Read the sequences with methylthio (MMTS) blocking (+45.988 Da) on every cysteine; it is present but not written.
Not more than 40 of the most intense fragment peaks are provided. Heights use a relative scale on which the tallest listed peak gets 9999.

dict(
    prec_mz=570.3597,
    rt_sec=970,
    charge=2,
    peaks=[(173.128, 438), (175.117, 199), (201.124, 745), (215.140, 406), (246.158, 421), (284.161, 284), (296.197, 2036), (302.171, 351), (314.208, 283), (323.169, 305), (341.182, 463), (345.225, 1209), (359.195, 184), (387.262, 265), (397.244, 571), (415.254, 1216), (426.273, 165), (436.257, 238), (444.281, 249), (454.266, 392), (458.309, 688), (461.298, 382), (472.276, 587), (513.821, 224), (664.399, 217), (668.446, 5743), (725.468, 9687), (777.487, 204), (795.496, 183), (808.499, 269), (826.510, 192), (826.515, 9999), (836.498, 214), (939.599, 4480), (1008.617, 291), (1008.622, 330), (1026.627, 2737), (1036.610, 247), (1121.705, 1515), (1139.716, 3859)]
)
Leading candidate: LSLTGPLIVAR (0.99)
Calculated mass: 1138.7074 Da
Mass error: -2.2 ppm
Matched intensity: 93%
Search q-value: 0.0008
From protein: fumarate hydratase (Tb03.26J7.860, Q580J2)
Protein's organism: Trypanosoma brucei
Precursor neutral mass: 1138.705 Da
Order taken from the database: P6-L7
Fragment ions: 173.128 (a2); 175.117 (y1); 201.124 (b2); 215.140 (internal LT); 246.158 (y2); 284.161 (internal SLT-H2O); 296.197 (b3-H2O); 302.171 (internal SLT); 314.208 (b3); 345.225 (y3); 359.195 (internal SLTG); 387.262 (a4); 397.244 (b4-H2O); 415.254 (b4); 444.281 (a5); 454.266 (b5-H2O); 458.309 (y4); 461.298 (y9-H2O^2+); 472.276 (b5); 513.821 (y10^2+); 664.399 (b7-H2O); 668.446 (y6); 725.468 (y7); 777.487 (b8-H2O); 795.496 (b8); 808.499 (y8-H2O); 826.515 (y8); 939.599 (y9); 1008.622 (y10-H2O); 1026.627 (y10); 1139.716 (precursor)

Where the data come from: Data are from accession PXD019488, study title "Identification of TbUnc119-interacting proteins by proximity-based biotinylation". Sampled organism(s): Trypanosoma brucei. Proteins were digested with trypsin. Spectra were acquired on TripleTOF 5600.